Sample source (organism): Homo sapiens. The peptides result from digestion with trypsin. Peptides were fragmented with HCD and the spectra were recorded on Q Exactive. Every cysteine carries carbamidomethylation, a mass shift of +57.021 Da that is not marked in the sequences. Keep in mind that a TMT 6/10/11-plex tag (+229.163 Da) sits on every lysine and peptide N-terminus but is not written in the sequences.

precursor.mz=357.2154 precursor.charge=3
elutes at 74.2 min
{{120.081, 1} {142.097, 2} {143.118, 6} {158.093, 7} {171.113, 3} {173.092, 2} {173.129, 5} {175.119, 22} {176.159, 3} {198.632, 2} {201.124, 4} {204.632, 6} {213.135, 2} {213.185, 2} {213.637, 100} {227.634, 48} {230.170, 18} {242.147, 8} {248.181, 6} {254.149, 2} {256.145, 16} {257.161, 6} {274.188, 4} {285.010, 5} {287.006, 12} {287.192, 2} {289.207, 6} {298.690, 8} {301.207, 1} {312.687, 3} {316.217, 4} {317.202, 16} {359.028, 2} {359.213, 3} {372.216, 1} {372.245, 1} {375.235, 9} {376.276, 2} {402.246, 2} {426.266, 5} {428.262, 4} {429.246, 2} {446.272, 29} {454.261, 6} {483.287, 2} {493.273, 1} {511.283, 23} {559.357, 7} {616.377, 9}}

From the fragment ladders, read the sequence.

Precursor m/z 357.2154 at 3+ works out to 1068.624 Da neutral mass.

From a start of water plus a proton (19.018), the y ions read from the C-terminal end:
y1 175.119: +156.101 = R
y2 274.188: +99.069 = V
y3 375.235: +101.047 = T
y4 446.272: +71.037 = A
y5 559.357: +113.085 = L/I
y6 616.377: +57.020 = G
Remaining mass between the last y ion and MH+: 453.25 = a gap, perhaps H + S, after taking off the terminal +229.16

b ladder as read from the N-terminus, with a proton (1.007) as the base:
b1 317.202: +316.195 = S with the terminal +229.16
b2 454.261: +137.059 = H
b3 511.283: +57.022 = G

The match is SHGLATVR (calculated mass 1068.624 Da). Note that the steps do not separate L from I.

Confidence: very high
Labelled peaks: 175.119 is y1 | 274.188 is y2 | 375.235 is y3 | 446.272 is y4 | 559.357 is y5 | 616.377 is y6 | 317.202 is b1 | 454.261 is b2 | 227.634 is b2^2 | 511.283 is b3 | 256.145 is b3^2 | 312.687 is b4^2 | 158.093 is y1-NH3 | 257.161 is y2-NH3 | 428.262 is y4-H2O | 429.246 is y4-NH3 | 493.273 is b3-H2O | 289.207 is a1 | 426.266 is a2 | 483.287 is a3 | 143.118 is internal-GL-CO | 171.113 is internal-GL | 173.092 is internal-AT | 173.129 is internal-TV-CO | 201.124 is internal-TV | 230.170 is tag ion